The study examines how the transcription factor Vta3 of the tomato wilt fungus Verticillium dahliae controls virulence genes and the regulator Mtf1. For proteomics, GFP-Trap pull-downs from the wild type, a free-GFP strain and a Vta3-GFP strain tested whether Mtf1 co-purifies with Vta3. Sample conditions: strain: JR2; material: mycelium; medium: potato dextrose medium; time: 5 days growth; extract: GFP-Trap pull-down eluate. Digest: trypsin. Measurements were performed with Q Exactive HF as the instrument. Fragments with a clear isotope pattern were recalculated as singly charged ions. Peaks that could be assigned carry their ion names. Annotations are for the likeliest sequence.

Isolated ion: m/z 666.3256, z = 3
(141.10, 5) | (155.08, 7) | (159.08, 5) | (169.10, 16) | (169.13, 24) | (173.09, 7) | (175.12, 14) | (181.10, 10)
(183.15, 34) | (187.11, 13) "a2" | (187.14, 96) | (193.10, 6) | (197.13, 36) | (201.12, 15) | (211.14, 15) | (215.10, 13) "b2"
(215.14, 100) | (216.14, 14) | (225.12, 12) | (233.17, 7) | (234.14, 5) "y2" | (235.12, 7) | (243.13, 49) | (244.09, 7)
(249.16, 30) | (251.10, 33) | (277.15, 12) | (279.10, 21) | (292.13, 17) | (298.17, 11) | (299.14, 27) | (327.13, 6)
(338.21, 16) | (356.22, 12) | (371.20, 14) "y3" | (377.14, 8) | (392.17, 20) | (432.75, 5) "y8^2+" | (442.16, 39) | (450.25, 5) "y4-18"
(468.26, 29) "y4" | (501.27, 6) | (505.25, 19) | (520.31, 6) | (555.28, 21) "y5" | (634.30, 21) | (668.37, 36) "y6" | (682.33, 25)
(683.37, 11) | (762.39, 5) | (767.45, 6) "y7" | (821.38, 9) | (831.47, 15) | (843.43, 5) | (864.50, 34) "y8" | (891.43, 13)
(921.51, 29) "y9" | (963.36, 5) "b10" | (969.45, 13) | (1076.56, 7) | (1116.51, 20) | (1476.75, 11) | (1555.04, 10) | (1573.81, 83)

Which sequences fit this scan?
VDGGFEDGADLGPVISPHSK (confident, 99%)

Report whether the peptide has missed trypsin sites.
No site was missed.

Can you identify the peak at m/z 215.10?
Ion: b2. m/z: 215.10. Corresponds to the first 2 residues (VD), charge 1+.

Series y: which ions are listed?
y2, y3, y4, y5, y6, y7, y8 and y9.

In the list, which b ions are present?
b2 and b10.